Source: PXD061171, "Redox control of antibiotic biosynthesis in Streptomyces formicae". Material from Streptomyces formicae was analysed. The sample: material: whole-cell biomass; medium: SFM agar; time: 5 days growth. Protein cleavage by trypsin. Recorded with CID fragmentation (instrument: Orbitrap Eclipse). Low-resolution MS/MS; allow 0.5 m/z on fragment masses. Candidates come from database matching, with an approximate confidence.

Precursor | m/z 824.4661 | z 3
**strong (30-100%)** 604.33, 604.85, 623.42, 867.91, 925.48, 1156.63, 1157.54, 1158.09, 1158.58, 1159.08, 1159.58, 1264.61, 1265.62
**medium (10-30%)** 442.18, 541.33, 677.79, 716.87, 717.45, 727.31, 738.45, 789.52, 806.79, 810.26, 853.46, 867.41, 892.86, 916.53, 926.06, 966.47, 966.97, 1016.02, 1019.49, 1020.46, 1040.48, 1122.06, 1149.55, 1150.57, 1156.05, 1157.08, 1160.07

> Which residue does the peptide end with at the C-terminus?
That is lysine (K).

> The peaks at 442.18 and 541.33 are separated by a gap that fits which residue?
Spacing 99.15 -> valine (V), residue mass 99.07.

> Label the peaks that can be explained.
623.42	y3
738.45	y4
853.46	y5
1264.61	y9
892.86	y11 2+
966.47	y12 2+
1016.02	y13 2+
442.18	b1
541.33	b2
604.85	b5 2+
716.87	b8 2+
810.26	b9 2+
867.91	b10 2+
925.48	b11 2+

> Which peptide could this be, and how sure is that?
[TMTpro]-HVFSK[TMTpro]PGAWDDATK[TMTpro]
Estimated probability: 99%

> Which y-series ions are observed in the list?
y3, y4, y5, y9, y11, y12 and y13.